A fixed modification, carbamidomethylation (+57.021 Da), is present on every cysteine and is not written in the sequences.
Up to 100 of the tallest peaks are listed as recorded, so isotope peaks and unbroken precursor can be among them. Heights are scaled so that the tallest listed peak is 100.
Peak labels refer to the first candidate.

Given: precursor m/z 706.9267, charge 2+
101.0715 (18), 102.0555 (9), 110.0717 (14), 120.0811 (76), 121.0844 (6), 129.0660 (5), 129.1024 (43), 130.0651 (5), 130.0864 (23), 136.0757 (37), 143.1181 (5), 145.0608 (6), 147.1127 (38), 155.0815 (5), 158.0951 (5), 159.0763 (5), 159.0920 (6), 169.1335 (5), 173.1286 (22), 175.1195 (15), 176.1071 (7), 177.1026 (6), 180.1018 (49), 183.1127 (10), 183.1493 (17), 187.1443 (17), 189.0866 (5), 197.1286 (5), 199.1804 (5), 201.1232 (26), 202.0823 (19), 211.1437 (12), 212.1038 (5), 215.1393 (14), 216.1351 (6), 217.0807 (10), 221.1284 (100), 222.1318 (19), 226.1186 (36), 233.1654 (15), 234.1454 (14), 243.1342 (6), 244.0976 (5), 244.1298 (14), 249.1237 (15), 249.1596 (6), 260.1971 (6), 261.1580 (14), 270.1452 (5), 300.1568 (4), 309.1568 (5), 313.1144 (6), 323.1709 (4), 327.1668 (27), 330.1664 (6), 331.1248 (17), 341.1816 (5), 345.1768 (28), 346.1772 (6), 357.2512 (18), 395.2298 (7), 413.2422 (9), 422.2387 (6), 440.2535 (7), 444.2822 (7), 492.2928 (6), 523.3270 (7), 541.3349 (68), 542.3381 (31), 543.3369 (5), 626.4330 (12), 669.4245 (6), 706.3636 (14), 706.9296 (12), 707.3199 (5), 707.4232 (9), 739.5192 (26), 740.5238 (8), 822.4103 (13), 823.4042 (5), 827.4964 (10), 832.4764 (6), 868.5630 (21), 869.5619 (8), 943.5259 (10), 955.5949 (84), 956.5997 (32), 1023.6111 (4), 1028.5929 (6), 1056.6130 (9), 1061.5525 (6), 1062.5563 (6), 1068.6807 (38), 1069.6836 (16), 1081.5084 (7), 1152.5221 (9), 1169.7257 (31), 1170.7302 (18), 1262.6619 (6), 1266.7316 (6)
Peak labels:
immonium E: 102.0555
y1-H2O: 129.1024
y1-NH3: 130.0864
b2: 145.0608
y1: 147.1127
a3: 216.1351
b3-H2O: 226.1186
b3: 244.1298
y2: 260.1971
b4-H2O: 327.1668
int LSE: 330.1664
b4: 345.1768
b4 M+1: 346.1772
y3: 357.2512
b5-H2O: 440.2535
y5: 626.4330
prec 2+: 706.9296
y6: 739.5192
y6 M+1: 740.5238
y7: 868.5630
y7 M+1: 869.5619
b9: 943.5259
y8: 955.5949
y8 M+1: 956.5997
b10: 1056.6130
y9: 1068.6807
y9 M+1: 1069.6836
y10: 1169.7257
y10 M+1: 1170.7302
b12: 1266.7316
Proposed peptide: GSVTLSEIRLPLK
ID confidence: high, 99%
Other candidates: none found
Chemical formula: C63H113N17O19 | Theoretical neutral mass: 1411.8399 Da | Bonds covered: 11 of 12 | Protein's organism: Homo sapiens | Neutral mass: 1411.839 Da | Residues whose order the peaks leave open: G1-S2

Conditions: The sample was obtained from Homo sapiens. Conditions of this sample: material: cell line; strain: OVCAR5. Peptides were produced with trypsin as the protease. The experiment used HCD for fragmentation.